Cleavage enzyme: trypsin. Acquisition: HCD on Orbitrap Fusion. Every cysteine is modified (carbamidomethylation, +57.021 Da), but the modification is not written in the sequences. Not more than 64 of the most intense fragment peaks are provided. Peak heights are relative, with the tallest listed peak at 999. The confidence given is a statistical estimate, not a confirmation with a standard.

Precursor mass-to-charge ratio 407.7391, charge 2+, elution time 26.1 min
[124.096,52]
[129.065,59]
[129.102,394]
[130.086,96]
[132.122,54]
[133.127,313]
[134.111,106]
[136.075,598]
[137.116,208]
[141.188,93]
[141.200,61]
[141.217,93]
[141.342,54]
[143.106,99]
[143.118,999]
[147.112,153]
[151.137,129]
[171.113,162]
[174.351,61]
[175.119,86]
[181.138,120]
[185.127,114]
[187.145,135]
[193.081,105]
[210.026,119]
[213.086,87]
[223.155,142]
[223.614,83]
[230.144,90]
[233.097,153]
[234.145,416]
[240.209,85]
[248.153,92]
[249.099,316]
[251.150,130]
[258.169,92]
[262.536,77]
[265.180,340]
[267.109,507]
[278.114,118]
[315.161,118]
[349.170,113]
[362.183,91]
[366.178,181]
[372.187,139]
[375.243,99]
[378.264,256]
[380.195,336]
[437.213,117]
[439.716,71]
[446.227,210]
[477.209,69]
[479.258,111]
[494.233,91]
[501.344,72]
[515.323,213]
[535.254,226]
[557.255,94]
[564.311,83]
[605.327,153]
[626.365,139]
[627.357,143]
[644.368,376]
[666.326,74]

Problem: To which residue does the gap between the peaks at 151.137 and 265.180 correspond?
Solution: Observed 114.043, residue mass 114.043, matched to asparagine (N).

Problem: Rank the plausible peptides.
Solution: AVEHINK[Label:2H(4)]
Confidence: almost certain

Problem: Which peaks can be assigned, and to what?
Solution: 133.127 is y1-H2O; 134.111 is y1-NH3; 143.118 is a2; 151.137 is y1; 171.113 is b2; 248.153 is y2-NH3; 265.180 is y2; 362.183 is internal-EHI-H2O; 366.178 is internal-VEH; 378.264 is y3; 380.195 is internal-EHI; 437.213 is b4; 479.258 is internal-VEHI; 494.233 is internal-EHIN; 515.323 is y4; 644.368 is y5